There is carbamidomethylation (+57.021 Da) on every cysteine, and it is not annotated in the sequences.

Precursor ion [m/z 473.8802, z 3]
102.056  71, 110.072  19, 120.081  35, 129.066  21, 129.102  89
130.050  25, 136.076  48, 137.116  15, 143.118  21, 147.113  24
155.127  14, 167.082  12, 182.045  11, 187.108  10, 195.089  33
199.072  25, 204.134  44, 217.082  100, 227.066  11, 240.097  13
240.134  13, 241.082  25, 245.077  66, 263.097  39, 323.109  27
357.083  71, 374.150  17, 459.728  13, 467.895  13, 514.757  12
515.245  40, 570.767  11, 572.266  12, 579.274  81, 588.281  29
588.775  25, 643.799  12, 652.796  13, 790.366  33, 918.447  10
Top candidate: N(+0.98)EEQKAEQEEGK (confidence 0.99)
PTMs: deamidation on N1
Molecular formula: C56H90N16O27
Theoretical neutral mass: 1418.6161 Da
Precursor mass error: +1.9 ppm
Bond coverage: 6 of 11
From protein: Pinin (PNN, Q9H307)
Observed mass: 1418.619 Da
Fragment annotation: E immonium at 102.056; y1-H2O at 129.102; y1 at 147.113; y2-NH3 at 187.108; y2 at 204.134; a2 at 217.082; b2-H2O at 227.066; b2 at 245.077; y8++ at 459.728; y9-H2O++ at 514.757; y9-NH3++ at 515.245; y5-H2O at 572.266; y10-H2O++ at 579.274; y10++ at 588.281; y11-H2O++ at 643.799; y11++ at 652.796; y7 at 790.366; y8 at 918.447

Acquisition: This one is from Homo sapiens. Sample details: material: prostate tissue, FFPE radical prostatectomy; extract: whole cell protein extract, FASP digest; method: super-SILAC spike-in, SAX fractionation, Q Exactive. Digestion: trypsin. Note that fragmentation was by HCD.